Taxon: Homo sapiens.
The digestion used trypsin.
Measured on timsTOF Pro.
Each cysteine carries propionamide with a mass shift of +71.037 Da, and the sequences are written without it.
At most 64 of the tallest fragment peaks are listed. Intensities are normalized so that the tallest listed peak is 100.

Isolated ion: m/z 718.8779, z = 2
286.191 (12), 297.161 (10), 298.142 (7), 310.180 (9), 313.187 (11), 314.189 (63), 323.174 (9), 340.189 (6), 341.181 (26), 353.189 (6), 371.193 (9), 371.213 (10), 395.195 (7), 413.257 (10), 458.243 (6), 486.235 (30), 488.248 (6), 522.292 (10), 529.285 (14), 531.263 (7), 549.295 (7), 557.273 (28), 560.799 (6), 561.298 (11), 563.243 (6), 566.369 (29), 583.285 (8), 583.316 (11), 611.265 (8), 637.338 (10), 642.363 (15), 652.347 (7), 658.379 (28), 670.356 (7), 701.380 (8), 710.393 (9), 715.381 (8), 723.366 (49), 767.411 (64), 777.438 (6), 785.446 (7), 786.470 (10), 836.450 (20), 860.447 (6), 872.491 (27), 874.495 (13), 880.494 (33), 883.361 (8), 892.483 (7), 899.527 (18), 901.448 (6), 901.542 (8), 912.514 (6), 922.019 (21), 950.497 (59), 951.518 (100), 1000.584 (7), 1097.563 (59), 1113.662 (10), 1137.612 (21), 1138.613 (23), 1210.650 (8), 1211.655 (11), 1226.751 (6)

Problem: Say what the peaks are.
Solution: 310.180 is y2; 710.393 is y5; 767.411 is y6; 880.494 is y7; 1137.612 is y9; 486.235 is b4; 557.273 is b5; 670.356 is b6; 560.799 is y9-NH3++; 652.347 is b6-H2O; 458.243 is a4; 642.363 is a6; 1138.613 is y9 isotope

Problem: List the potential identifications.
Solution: ADIWALGCLLYK (90%)